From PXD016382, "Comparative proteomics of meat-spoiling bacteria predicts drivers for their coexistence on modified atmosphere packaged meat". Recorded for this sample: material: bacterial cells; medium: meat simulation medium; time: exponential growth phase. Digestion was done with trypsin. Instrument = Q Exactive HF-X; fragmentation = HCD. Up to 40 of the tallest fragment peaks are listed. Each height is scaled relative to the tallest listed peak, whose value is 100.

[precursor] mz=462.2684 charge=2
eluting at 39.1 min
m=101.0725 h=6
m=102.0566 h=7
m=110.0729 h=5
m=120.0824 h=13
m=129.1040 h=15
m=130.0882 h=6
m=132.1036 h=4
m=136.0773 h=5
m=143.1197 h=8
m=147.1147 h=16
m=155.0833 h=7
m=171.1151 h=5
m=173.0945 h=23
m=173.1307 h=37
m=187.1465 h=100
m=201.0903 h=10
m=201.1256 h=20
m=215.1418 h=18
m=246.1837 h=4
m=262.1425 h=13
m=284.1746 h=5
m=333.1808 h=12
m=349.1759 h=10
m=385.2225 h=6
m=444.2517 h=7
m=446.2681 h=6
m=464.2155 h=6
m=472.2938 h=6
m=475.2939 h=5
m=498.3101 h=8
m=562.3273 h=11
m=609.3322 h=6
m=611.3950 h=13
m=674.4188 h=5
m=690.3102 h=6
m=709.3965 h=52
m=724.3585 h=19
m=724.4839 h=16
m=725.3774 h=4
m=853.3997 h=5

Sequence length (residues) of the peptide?
It contains 9 residues.

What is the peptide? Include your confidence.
{"TIFSGTAVK": "confident"}

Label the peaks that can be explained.
ion	m/z
immonium F	120.0824
y1-H2O	129.1040
y1-NH3	130.0882
int. AV-CO	143.1197
y1	147.1147
int. TA-H2O	155.0833
int. AV	171.1151
int. TA	173.0945
a2	187.1465
y4-NH3++	201.1256
b2	215.1418
y2	246.1837
y5	475.2939
y6	562.3273
y7	709.3965
Likely interfering peptide: SIILITHK (2+, m/z 462.80): y2 284.1746, y3 385.2225, y4 498.3101, y5 611.3950, y6 724.4839